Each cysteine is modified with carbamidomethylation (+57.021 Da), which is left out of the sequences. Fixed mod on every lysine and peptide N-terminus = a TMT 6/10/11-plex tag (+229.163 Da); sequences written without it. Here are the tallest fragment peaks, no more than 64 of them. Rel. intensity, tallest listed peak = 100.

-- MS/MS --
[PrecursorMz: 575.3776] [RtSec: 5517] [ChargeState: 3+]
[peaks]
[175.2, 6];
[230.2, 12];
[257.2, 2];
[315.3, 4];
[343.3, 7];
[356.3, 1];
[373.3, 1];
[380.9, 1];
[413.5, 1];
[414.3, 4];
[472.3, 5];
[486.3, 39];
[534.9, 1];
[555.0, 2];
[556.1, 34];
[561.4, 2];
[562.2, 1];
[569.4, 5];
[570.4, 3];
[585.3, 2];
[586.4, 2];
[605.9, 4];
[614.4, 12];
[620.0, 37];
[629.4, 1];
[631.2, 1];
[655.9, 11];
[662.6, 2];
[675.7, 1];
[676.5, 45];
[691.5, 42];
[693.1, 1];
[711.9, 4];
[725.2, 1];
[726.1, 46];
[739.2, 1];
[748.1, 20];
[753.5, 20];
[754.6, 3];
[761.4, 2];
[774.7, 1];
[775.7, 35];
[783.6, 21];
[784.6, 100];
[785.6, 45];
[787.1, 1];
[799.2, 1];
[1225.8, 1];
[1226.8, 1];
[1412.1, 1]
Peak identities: y1 175.2, y3 373.3, y4 486.3, y7 753.5, y8++ 556.1, y10++ 655.9, y11++ 691.5, b1 343.3, b2 414.3, b4 614.4, b8++ 620.0, b9++ 676.5, b10++ 726.1, b11++ 775.7, a1 315.3, p-H2O+++ 569.4, y7 13C 754.6
Proposed peptide: IAAEKPAVLVVR, 0.99
Modifications: only the fixed ones
Chemical formula: C74[13C]8H144N18[15N]2O19
Error: -0.9 ppm
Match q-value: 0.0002
From protein: Phosphoglycerate dehydrogenase (PAPYR_6384, A0ABQ8UHT1)
Neutral mass: 1723.111 Da
Stretches of unproven order: A3-E4, P6-V8

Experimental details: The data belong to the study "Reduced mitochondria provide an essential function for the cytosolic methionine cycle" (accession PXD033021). Biological source: Paratrimastix pyriformis. Recorded for this sample: material: cells; tmt channels: differential centrifugation subcellular fractions (LOPIT). Proteins were subjected to digestion with trypsin. Instrument: Orbitrap Fusion (fragmentation by CID). Fragment m/z values are accurate only to about 0.5.